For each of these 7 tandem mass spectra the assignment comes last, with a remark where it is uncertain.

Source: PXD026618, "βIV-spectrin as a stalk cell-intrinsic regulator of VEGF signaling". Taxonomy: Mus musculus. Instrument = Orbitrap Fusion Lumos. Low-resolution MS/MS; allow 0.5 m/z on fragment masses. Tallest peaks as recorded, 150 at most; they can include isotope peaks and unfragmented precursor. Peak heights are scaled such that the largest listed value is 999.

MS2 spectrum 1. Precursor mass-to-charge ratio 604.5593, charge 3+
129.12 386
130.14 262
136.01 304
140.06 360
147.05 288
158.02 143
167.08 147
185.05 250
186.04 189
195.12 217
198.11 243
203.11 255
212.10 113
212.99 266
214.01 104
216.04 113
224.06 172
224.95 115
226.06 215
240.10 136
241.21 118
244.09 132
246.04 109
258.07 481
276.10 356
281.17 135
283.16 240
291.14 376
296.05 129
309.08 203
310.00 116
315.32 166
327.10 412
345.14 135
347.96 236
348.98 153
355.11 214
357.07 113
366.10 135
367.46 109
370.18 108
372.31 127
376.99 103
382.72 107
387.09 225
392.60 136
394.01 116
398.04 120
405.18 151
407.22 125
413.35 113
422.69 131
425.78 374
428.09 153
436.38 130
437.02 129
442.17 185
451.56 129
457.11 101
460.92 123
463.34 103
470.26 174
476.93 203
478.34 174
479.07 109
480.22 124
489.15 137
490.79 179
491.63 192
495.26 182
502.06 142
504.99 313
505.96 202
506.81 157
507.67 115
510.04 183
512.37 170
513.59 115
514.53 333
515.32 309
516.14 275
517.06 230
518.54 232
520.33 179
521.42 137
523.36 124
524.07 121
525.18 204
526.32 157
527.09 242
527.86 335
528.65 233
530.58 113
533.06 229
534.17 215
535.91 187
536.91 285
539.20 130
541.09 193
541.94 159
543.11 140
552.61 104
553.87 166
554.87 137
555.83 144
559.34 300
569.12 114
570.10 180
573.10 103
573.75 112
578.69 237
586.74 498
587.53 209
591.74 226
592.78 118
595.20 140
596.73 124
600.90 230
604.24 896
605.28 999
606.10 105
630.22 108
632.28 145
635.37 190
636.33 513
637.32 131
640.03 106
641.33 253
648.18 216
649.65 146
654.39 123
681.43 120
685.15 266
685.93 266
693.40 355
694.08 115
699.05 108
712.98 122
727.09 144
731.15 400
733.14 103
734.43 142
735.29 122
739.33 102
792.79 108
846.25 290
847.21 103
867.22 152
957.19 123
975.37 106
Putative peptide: ETNVS[Phospho]KEDT[Phospho]DQEEK
Reliability: very likely, 95%
Close rivals: none
Share of listed intensity explained: 6%
Observed mass: 1810.656 Da
Residues whose order the peaks leave open: E1-N3, V4-K6, E7-T9
Fragment ions: y2 (276.10), y1 (147.05), y4 (533.06), y5 (648.18), y3 (405.18), y11++ (734.43), b3 (345.14), b6 (739.33)

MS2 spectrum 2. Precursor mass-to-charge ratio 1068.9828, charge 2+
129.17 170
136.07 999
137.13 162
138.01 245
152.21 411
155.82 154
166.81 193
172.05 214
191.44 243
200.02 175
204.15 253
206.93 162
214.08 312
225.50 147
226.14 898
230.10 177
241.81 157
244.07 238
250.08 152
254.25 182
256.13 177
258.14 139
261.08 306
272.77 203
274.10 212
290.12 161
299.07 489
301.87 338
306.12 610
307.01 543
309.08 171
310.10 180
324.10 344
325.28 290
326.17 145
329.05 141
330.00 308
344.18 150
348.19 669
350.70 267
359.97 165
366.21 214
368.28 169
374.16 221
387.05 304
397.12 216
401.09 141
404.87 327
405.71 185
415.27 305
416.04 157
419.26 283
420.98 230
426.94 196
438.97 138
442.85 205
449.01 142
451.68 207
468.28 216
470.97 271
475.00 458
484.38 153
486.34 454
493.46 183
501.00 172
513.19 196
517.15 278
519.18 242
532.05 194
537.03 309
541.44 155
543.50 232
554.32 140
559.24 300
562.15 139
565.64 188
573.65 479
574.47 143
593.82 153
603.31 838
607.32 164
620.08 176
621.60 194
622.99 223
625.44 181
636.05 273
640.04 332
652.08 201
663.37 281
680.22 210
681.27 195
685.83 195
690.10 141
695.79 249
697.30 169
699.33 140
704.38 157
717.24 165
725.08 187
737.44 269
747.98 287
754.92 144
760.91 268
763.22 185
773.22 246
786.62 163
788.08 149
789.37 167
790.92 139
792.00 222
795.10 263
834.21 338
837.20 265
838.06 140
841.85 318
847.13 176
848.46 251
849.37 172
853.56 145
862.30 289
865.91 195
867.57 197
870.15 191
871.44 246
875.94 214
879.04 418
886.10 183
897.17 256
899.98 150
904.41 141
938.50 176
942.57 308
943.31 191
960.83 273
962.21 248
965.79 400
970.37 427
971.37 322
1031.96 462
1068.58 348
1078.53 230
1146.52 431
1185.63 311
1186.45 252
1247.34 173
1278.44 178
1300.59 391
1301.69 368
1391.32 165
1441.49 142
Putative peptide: AASGGAALAS[Phospho]PGPGSGSGTPTGSGGK
Reliability: near certain, 99%
Close rivals: none
Share of listed intensity explained: 14%
Observed mass: 2135.951 Da
Residues whose order the peaks leave open: A1-S3, L8-S10, P11-G12, P13-G16, S17-G18, P20-G22, G25-K26
Fragment ions: y7 (603.31), y4 (348.19), b7 (486.34), y14 (1146.52), y16 (1300.59), y16 iso1 (1301.69), y3 (261.08), b6 (415.27), y2 (204.15), y10 (848.46), b7-H2O (468.28), b6-H2O (397.12), b3 (230.10), y10 iso1 (849.37), y8 (704.38), b5 (344.18)

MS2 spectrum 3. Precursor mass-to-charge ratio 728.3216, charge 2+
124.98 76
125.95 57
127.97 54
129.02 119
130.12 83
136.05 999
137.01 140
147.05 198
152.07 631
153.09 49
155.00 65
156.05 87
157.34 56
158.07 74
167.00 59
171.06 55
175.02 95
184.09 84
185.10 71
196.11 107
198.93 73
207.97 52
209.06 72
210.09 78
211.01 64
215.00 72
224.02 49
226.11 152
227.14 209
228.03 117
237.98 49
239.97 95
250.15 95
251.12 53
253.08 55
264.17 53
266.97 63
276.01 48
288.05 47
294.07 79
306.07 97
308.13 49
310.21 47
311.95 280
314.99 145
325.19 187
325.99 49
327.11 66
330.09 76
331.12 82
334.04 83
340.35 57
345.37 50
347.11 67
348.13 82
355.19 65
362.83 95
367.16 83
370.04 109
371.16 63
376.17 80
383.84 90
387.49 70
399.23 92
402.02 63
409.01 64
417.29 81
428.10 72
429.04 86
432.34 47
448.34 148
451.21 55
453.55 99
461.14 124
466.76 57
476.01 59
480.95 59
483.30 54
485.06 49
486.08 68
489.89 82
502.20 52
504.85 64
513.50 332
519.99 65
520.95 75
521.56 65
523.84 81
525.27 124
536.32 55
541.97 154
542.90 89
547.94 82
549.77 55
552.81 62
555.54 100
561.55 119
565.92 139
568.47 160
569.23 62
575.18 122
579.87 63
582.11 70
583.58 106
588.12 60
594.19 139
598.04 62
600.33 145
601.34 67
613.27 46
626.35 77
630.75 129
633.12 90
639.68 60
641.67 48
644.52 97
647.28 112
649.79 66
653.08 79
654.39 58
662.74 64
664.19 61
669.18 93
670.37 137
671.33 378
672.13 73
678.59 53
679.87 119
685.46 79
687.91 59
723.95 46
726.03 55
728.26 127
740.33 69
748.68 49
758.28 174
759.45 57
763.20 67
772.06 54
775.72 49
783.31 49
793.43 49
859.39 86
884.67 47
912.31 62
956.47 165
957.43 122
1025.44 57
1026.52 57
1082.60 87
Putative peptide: SSTGS[Phospho]PTSPINAEK
Reliability: very likely, 90%
Close rivals: none
Share of listed intensity explained: 17%
Observed mass: 1454.629 Da
Residues whose order the peaks leave open: T3-S5, P9-I10, A12-K14
Fragment ions: y6 (671.33), y10-H3PO4++ (513.50), y1 or a2 (147.05), y7 (758.28), y9 (956.47), b4-H2O (314.99), y4 (461.14), y9 iso1 (957.43), y1-H2O (129.02), b2 (175.02), y8 (859.39), y3-NH3 (330.09), y6 iso1 (672.13), y7-H2O (740.33), y3 (347.11), b5-H3PO4 (402.02), y10-H3PO4 (1025.44), y7 iso1 (759.45)

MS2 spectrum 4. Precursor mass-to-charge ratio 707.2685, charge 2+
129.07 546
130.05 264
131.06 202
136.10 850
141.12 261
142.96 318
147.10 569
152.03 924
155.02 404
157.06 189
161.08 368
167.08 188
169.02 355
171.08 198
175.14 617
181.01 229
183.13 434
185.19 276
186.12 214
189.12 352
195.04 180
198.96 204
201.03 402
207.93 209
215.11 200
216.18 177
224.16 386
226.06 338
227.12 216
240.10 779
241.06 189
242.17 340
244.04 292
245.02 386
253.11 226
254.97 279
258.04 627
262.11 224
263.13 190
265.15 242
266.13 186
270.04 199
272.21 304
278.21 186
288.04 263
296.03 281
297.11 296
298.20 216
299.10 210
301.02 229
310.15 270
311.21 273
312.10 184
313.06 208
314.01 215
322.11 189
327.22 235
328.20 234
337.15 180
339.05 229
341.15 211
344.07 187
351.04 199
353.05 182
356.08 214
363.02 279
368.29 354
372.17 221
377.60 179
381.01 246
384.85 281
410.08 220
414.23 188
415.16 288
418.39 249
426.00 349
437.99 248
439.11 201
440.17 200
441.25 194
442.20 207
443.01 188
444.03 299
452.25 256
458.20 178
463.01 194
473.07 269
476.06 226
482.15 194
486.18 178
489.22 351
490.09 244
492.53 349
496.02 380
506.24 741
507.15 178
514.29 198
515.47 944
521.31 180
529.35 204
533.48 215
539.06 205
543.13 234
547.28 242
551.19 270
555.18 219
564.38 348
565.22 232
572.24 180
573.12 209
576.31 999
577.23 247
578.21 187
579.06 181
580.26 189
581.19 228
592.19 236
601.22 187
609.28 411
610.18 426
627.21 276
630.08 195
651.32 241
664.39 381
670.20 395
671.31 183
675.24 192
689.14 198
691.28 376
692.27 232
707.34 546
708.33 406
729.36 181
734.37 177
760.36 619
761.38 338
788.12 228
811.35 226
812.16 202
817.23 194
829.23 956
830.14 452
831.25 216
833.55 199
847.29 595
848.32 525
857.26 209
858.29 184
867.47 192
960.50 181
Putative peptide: TSS[Phospho]LSS[Phospho]DSSNLR
Reliability: toss-up, 60%
Close rivals: TSS[Phospho]LS[Phospho]SDSSNLR [long shot, 15%]; TS[Phospho]SLSS[Phospho]DSSNLR [long shot, 15%]; T[Phospho]SSLSS[Phospho]DSSNLR [long shot, 5%]
Observed mass: 1412.522 Da
Fragment ions for the leading candidate: y5 (576.31), b3-H3PO4 (258.04), y7-H3PO4 (760.36), y1 (175.14), y8-H3PO4 (847.29), y6 (691.28), a2 (161.08), b2 (189.12), y4 (489.22), y7-H3PO4 iso1 (761.38), y5 iso1 (577.23), b3 (356.08), b2-H2O (171.08), y9-H3PO4 (960.50), b5-H3PO4 (458.20)

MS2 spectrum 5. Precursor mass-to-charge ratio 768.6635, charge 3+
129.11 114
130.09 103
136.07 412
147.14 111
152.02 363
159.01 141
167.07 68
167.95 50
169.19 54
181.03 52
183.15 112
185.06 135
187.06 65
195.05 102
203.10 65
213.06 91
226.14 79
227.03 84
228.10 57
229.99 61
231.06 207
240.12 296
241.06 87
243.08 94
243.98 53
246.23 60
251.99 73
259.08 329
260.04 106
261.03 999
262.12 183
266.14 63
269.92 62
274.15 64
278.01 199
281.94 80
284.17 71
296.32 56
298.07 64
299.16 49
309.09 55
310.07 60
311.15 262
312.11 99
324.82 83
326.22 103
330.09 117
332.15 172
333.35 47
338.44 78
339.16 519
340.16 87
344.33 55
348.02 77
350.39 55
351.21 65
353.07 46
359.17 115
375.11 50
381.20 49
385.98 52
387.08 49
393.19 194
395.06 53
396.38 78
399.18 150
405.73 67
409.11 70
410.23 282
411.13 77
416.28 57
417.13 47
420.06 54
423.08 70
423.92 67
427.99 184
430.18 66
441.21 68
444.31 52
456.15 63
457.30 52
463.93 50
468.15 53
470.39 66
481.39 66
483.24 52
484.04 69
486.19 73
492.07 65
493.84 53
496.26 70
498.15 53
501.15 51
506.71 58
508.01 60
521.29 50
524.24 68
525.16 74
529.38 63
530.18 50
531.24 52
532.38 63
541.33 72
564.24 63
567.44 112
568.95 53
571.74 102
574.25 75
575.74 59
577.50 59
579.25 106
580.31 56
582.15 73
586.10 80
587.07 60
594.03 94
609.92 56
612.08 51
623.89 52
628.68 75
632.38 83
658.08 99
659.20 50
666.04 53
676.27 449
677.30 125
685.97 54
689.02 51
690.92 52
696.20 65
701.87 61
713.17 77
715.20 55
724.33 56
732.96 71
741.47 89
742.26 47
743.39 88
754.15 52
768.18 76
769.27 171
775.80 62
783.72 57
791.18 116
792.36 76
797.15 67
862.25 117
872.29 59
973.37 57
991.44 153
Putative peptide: EELNGS[Phospho]FLNQTEADPSVDMK
Reliability: likely, 70%
Close rivals: EELNGSFLNQT[Phospho]EADPSVDMK [long shot, 25%]
Observed mass: 2302.969 Da
Fragment ions for the leading candidate: y2-NH3 (261.03), y6++ (339.16), y6 (676.27), b2 (259.08), a2 (231.06), y2 (278.01), y3 (393.19), y9 (991.44), y6 iso1 (677.30), y8 (862.25), y7 (791.18), y1-H2O (129.11), y1 (147.14), y5 (579.25), y7 iso1 (792.36), b4 (486.19)

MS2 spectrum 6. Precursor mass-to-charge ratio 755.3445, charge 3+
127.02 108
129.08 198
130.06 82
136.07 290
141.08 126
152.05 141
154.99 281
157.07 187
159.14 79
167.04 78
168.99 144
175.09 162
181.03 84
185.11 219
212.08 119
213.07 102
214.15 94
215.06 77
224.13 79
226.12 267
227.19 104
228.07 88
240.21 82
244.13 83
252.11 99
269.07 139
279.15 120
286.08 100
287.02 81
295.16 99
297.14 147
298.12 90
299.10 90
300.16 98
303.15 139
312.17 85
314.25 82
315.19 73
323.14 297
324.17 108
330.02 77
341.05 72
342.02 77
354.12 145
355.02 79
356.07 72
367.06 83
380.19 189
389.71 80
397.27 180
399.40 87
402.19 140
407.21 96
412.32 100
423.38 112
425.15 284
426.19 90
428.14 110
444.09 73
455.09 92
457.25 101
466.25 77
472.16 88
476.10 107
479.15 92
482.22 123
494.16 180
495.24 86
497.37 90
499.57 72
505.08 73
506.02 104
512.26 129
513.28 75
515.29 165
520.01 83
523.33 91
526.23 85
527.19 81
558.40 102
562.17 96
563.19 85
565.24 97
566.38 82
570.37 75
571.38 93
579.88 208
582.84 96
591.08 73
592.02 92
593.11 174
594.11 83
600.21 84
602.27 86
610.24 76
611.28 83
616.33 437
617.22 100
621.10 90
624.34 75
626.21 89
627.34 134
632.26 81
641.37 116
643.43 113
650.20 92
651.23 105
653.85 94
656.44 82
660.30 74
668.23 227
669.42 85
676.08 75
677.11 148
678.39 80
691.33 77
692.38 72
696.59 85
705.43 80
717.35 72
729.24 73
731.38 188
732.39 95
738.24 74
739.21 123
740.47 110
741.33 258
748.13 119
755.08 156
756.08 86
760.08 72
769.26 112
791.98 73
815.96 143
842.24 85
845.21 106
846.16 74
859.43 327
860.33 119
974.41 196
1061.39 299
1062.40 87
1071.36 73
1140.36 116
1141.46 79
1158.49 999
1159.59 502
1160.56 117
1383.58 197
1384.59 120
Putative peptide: SS[Phospho]GTGASVGPPQPSDQDTLVQR
Reliability: toss-up, 55%
Close rivals: S[Phospho]SGTGASVGPPQPSDQDTLVQR [long shot, 35%]
Observed mass: 2263.012 Da
Fragment ions for the leading candidate: y10 (1158.49), y10 iso1 (1159.59), y5 (616.33), y7 (859.43), y9 (1061.39), y12 (1383.58), y8 (974.41), y6 (731.38), y1-H2O or b2-H3PO4 (157.07), y4 (515.29), y1 (175.09), y3 (402.19), y2 (303.15), y12 iso1 (1384.59), y7 iso1 (860.33), y14++ (769.26), y2-NH3 (286.08), y5 iso1 (617.22), y6 iso1 (732.39), y9 iso1 (1062.40), b13++ (602.27), b7-H2O (610.24)

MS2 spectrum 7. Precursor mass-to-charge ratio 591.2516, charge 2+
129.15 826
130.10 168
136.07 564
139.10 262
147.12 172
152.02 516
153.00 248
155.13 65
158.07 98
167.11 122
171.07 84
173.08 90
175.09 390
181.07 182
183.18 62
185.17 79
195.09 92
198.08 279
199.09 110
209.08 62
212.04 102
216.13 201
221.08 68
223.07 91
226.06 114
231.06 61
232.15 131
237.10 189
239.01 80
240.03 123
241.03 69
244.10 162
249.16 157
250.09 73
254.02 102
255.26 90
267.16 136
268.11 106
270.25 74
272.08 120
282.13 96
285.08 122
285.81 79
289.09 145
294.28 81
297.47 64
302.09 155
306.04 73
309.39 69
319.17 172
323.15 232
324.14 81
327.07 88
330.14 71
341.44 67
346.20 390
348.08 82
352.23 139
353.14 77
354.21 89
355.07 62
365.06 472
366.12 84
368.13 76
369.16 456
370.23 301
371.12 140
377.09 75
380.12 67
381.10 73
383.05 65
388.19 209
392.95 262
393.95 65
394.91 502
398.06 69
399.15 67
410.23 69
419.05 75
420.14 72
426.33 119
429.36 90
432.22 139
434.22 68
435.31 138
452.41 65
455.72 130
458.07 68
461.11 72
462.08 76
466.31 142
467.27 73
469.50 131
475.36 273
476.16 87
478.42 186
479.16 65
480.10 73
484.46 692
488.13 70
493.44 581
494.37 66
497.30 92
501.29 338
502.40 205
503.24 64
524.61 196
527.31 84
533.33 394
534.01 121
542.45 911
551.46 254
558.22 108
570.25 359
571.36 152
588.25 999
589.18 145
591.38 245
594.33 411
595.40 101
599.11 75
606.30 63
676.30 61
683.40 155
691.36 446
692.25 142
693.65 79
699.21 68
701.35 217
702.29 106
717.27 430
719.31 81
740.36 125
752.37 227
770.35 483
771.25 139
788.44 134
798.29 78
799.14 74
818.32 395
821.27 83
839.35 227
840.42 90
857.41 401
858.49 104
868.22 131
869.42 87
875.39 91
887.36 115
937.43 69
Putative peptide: KSS[Phospho]ISS[Phospho]ISGR
Reliability: likely, 65%
Close rivals: KSS[Phospho]IS[Phospho]SISGR [long shot, 25%]
Observed mass: 1180.489 Da
Fragment ions for the leading candidate: y6-H3PO4 (588.25), parent-H3PO4++ (542.45), b3-H2O (365.06), y1 (175.09), y5-H3PO4 (501.29), b2-H2O (198.08), y7-H3PO4 (701.35), b2 (216.13), y3 (319.17), y6-H3PO4 iso1 (589.18), y4 (432.22), y2 (232.15), b3-H3PO4 (285.08), y7-H3PO4 iso1 (702.29), y5 (599.11), b4-H3PO4 (398.06), b4-NH3 (479.16), b3 (383.05)